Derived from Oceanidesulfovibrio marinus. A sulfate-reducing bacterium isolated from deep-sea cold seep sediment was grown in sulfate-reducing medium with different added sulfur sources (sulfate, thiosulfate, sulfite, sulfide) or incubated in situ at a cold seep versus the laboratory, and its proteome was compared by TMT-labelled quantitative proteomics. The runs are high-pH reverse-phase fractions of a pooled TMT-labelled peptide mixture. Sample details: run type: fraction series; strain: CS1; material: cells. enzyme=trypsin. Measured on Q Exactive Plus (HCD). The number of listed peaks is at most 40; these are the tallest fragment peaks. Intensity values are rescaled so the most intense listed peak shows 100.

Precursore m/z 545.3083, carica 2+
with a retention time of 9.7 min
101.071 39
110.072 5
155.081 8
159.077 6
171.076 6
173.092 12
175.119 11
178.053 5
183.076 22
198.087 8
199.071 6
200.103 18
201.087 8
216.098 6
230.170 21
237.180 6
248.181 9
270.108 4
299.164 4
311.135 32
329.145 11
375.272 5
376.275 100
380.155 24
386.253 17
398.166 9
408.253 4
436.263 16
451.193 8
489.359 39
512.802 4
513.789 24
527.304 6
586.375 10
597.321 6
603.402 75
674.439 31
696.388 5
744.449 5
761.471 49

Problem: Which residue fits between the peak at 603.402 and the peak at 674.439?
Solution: Taking the difference yields 71.037, in agreement with alanine (A), residue mass 71.037.

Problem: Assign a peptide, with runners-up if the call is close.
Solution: EAQSANIK(tmt), probability 0.99

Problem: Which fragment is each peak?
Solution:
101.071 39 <immonium Q>
110.072 5 <unassigned>
155.081 8 <unassigned>
159.077 6 <int(SA)>
171.076 6 <unassigned>
173.092 12 <a2>
175.119 11 <unassigned>
178.053 5 <unassigned>
183.076 22 <b2-H2O>
198.087 8 <int(QS-H2O)>
199.071 6 <unassigned>
200.103 18 <int(AQ)>
201.087 8 <b2>
216.098 6 <int(QS)>
230.170 21 <whole tag>
237.180 6 <unassigned>
248.181 9 <unassigned>
270.108 4 <unassigned>
299.164 4 <unassigned>
311.135 32 <b3-H2O>
329.145 11 <b3>
375.272 5 <unassigned>
376.275 100 <y1>
380.155 24 <unassigned>
386.253 17 <unassigned>
398.166 9 <b4-H2O>
408.253 4 <unassigned>
436.263 16 <y6-H2O++>
451.193 8 <unassigned>
489.359 39 <y2>
512.802 4 <unassigned>
513.789 24 <unassigned>
527.304 6 <unassigned>
586.375 10 <y3-NH3>
597.321 6 <unassigned>
603.402 75 <y3>
674.439 31 <y4>
696.388 5 <unassigned>
744.449 5 <y5-NH3>
761.471 49 <y5>

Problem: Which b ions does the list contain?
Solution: b2 and b3.

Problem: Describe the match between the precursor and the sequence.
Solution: Referenced to the computed m/z of 545.3087, the error is -0.8 ppm.

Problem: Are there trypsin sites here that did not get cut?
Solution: No.

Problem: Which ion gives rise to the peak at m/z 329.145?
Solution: The annotation at m/z 329.145 is b3, which stands for the first 3 residues (EAQ), charge 1+.